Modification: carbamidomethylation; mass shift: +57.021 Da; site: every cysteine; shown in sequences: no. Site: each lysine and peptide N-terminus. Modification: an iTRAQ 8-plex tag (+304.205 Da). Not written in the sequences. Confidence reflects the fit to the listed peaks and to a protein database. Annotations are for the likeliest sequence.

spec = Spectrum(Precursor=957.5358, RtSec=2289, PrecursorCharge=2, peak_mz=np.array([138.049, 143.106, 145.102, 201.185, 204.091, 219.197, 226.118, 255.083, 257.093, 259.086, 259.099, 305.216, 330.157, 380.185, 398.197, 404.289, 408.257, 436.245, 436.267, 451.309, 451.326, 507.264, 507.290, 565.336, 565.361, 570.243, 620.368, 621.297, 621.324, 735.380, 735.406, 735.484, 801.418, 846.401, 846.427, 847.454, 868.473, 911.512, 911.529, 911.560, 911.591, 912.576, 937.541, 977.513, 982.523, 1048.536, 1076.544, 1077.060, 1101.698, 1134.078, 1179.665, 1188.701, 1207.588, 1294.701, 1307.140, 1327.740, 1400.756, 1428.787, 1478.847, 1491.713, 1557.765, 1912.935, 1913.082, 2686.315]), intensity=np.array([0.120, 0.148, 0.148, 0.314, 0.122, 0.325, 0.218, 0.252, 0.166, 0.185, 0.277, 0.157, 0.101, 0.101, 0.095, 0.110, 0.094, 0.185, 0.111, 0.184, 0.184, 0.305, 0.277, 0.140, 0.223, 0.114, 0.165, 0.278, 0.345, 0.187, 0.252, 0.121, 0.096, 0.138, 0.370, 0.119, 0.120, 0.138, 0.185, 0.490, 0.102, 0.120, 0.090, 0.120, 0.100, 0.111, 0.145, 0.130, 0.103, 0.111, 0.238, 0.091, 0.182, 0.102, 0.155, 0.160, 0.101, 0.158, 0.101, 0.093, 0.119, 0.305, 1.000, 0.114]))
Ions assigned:
  451.326 y1
  565.361 y3
  937.541 y7
  1179.665 y9
  1294.701 y10
  1478.847 y12
  436.245 b1
  507.290 b2
  620.368 b3
  735.406 b4
  977.513 b6
  408.257 a1
Top candidate: MAIDLEAMGIGGK
Confidence: 99%
PTMs: only the fixed ones
Chemical formula: C69[13C]14H144N20[15N]2O24S2
Monoisotopic mass: 1913.0576 Da
Precursor mass error: -0.3 ppm
Explained intensity: 17%
Cleavages seen: 7 of 12
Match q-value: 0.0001

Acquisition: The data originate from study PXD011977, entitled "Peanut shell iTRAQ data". The sample was prepared from Arachis hypogaea. Experimental condition: run type: fraction series; material: shell; extract: high-pH reversed-phase peptide fraction; itraq channels: mixed treatment conditions. Cleavage enzyme: trypsin. The measurements were made on TripleTOF 5600.